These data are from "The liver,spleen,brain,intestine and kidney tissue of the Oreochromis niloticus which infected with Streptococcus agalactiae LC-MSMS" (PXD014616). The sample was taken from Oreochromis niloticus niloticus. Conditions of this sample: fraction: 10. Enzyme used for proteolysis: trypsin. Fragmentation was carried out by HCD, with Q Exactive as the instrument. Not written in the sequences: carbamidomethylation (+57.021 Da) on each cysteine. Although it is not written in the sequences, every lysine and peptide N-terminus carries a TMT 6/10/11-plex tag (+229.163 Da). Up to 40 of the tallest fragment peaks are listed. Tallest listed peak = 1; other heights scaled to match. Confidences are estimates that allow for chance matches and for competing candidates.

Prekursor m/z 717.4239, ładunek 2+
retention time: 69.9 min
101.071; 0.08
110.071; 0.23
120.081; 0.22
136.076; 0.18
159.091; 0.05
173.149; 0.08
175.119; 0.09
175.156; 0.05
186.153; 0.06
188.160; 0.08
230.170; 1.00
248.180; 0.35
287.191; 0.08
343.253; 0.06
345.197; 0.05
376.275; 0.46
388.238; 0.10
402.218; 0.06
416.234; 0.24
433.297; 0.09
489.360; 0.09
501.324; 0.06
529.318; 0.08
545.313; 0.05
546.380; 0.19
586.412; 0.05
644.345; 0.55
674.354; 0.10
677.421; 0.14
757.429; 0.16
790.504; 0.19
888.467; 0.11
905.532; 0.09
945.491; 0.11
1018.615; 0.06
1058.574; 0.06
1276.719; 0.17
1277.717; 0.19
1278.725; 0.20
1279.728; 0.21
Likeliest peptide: GEIDIMGLK
Probability correct: 85%
Other possibilities: GEIDLMGLK 15%
Error: -2.3 ppm; Explained intensity: 58%; Neutral mass: 1432.833 Da
Peak assignments, taking the likeliest candidate: 230.170 -> intact tag, 287.191 -> b1, 376.275 -> y1, 388.238 -> a2, 416.234 -> b2, 489.360 -> y2, 501.324 -> a3, 529.318 -> b3, 546.380 -> y3, 644.345 -> b4, 677.421 -> y4, 757.429 -> b5, 790.504 -> y5, 888.467 -> b6, 905.532 -> y6, 945.491 -> b7, 1018.615 -> y7, 1058.574 -> b8